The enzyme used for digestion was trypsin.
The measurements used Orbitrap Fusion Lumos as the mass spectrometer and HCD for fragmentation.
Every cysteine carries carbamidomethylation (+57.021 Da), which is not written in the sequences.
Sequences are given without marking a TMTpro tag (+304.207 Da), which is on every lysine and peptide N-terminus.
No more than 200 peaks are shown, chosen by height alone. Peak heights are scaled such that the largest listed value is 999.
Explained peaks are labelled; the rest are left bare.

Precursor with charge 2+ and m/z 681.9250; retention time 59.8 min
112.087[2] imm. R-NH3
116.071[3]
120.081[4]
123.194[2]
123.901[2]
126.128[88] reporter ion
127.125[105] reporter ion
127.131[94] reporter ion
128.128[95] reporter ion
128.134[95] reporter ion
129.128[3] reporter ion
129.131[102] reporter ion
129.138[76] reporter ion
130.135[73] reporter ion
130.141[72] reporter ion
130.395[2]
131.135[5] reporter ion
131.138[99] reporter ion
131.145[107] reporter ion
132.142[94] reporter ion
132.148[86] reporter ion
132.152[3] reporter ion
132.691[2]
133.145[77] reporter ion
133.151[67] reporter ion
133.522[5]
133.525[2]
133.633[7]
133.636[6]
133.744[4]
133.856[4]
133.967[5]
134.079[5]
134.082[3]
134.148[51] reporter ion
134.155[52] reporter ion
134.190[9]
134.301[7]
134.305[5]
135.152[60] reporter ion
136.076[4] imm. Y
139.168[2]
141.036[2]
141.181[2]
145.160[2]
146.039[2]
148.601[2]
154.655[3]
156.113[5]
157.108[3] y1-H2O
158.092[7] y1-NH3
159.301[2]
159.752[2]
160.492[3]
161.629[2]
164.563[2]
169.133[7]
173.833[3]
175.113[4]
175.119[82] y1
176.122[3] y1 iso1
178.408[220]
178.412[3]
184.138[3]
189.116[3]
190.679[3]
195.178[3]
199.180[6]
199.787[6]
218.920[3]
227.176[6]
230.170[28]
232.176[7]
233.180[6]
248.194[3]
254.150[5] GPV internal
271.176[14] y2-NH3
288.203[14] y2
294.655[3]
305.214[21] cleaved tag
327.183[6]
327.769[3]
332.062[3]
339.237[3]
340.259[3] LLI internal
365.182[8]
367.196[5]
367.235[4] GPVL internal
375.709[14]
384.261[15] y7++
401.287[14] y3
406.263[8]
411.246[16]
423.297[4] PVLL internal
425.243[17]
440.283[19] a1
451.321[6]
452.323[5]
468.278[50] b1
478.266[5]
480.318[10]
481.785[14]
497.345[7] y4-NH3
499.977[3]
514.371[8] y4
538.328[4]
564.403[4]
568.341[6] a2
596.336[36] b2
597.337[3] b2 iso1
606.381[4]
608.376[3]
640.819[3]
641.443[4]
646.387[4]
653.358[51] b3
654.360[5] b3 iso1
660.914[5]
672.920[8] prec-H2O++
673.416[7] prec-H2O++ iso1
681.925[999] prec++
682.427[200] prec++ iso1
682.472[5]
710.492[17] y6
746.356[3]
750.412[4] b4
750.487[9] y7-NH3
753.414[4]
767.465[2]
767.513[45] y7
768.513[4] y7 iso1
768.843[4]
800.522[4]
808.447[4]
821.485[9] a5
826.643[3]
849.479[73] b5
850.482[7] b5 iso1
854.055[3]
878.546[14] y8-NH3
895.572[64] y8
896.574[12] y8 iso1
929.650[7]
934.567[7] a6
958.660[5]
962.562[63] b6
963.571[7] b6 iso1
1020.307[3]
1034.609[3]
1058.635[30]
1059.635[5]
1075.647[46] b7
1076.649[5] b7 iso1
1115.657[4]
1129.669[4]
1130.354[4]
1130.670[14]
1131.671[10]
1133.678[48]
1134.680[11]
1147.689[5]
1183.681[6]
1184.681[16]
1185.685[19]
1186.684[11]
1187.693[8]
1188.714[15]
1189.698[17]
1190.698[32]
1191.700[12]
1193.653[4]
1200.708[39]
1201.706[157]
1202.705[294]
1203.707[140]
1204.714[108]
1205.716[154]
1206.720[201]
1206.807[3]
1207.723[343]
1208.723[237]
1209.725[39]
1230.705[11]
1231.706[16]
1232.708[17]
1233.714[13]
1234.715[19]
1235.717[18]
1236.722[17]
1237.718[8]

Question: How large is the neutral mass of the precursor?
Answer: (m/z − 1.00728) × 2 = 1361.835 Da.

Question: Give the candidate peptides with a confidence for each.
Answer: YQGPVLLIR
Confidence in the match: near certain

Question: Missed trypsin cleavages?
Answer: None.